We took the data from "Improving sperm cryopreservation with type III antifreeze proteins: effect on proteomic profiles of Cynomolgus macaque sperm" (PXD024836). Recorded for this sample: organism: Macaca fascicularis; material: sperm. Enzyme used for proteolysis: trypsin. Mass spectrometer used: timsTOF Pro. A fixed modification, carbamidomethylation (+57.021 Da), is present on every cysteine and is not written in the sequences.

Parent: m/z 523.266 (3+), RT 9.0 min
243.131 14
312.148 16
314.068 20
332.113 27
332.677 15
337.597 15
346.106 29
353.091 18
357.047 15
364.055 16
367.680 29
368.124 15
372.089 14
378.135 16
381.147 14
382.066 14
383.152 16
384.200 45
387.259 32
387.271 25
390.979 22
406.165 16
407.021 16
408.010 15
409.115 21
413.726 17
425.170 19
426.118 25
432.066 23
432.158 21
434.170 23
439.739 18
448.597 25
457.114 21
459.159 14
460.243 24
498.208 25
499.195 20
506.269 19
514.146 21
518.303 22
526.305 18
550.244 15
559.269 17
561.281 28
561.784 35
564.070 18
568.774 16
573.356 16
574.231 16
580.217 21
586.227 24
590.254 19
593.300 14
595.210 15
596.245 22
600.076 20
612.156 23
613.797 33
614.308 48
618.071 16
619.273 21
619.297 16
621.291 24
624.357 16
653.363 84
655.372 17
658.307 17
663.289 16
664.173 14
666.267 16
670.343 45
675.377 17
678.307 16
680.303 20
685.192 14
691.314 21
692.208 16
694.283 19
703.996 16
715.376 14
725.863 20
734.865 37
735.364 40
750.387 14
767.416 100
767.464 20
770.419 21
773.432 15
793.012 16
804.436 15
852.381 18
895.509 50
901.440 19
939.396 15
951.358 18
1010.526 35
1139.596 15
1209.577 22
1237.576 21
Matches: {"VELSEDKNHEVLR": 0.99}
Mods: none
Elemental formula: C66H110N20O24
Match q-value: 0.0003
Measured neutral mass: 1566.776 Da
Assigned peaks: 381.147 -> int(NHE), 387.271 -> y3, 439.739 -> y7-NH3^2, 561.281 -> y9-H2O^2, 561.784 -> y9-NH3^2, 613.797 -> y10^2, 653.363 -> y5, 670.343 -> y11^2, 725.863 -> y12-H2O^2, 734.865 -> y12^2, 735.364 -> y12^2 isotope, 750.387 -> y6-NH3, 767.416 -> y6, 895.509 -> y7, 1010.526 -> y8, 1139.596 -> y9, 1209.577 -> y10-NH3